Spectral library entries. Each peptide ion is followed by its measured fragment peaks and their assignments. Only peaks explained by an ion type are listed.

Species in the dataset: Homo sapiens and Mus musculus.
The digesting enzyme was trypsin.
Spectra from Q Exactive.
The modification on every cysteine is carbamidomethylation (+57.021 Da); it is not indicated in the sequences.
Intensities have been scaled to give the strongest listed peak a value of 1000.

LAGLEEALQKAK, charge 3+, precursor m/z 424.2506
```text
101.071 [76] <imm Q>
102.055 [206] <imm E>
129.066 [52] <int. AG>
129.102 [296] <y1-H2O>
130.086 [121] <y1-NH3>
143.118 [791] <int. GL-CO>
147.113 [243] <y1>
157.133 [1000] <a2>
171.112 [472] <int. GL>
185.128 [467] <b2>
215.139 [86] <int. LE-CO>
218.150 [213] <y2>
231.097 [62] <int. EE-CO>
241.081 [53] <int. EE-H2O>
242.149 [279] <b3>
243.133 [107] <int. LE>
257.160 [72] <int. QK>
259.092 [94] <int. EE>
300.155 [127] <int. GLE>
312.118 [43] <int. EEA-H2O>
313.187 [52] <int. ALQ>
328.197 [36] <int. QKA>
328.235 [52] <y3-H2O>
329.715 [53] <y6^2>
330.129 [73] <int. EEA>
346.244 [248] <y3>
371.191 [81] <int. AGLE>
385.234 [59] <y7-H2O^2>
429.199 [42] <int. GLEE>
442.230 [46] <int. EALQ>
449.752 [312] <y8-H2O^2>
456.290 [90] <y4-H2O>
457.277 [105] <y4-NH3>
458.758 [203] <y8^2>
474.302 [235] <y4>
515.299 [182] <y9^2>
543.810 [582] <y10^2>
570.319 [61] <y11-H2O^2>
579.329 [552] <y11^2>
587.387 [328] <y5>
613.317 [53] <b6>
658.424 [469] <y6>
769.459 [67] <y7-H2O>
787.465 [503] <y7>
898.501 [102] <y8-H2O>
916.509 [544] <y8>
```
How sure: 99%

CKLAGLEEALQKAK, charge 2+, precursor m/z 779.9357
```text
129.102 [1000] <y1-H2O>
130.086 [63] <y1-NH3>
133.043 [114] <a1>
147.113 [150] <y1>
218.150 [99] <y2>
271.122 [179] <b2-H2O>
272.105 [210] <b2-NH3>
289.132 [394] <b2>
346.243 [94] <y3>
384.205 [95] <b3-H2O>
402.217 [420] <b3>
473.254 [189] <b4>
474.308 [64] <y4>
643.358 [67] <b6>
658.425 [71] <y6>
787.474 [85] <y7>
916.517 [181] <y8>
1029.594 [80] <y9>
1085.568 [69] <b10>
1086.612 [409] <y10>
1157.651 [442] <y11>
1213.629 [65] <b11>
1270.738 [373] <y12>
```
How sure: 99%